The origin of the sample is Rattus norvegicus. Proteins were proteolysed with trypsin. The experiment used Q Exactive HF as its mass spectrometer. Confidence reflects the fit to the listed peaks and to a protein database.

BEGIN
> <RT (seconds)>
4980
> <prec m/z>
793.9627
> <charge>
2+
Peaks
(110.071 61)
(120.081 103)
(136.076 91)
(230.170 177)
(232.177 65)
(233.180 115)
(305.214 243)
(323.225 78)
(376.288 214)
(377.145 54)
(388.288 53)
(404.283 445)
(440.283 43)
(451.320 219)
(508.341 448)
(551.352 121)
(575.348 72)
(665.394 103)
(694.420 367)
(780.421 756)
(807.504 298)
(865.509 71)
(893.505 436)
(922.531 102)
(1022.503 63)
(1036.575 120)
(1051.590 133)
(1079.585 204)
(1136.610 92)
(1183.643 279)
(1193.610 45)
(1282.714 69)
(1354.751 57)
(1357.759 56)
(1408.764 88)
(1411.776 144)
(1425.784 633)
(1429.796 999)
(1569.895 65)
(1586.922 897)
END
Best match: (+304.21)-VFNDLWGK(+304.21)
Match confidence: 99%
PTMs: a TMTpro tag on the N-terminus and a TMTpro tag on K8
Chemical formula: C63[13C]14H117N13[15N]4O18
Theoretical neutral mass: 1585.9114 Da
Intensity explained: 66%
Backbone bonds with an ion: 7 of 7
Protein match: Nitric oxide synthase 1 (Nos1, P29476)
Protein's organism: Rattus norvegicus
Neutral mass: 1585.911 Da
Fragment ions:
y_1: 451.320
y_2: 508.341
y_3: 694.420
y_4: 807.504
y_5: 922.531
y_6: 1036.575
y_7: 1183.643
b_1: 404.283
b_2: 551.352
b_3: 665.394
b_4: 780.421
b_5: 893.505
b_6: 1079.585
b_7: 1136.610
a_1: 376.288
a_5: 865.509
a_6: 1051.590
prec: 1586.922
internal FND: 377.145
Imm-F: 120.081
intact tag: 305.214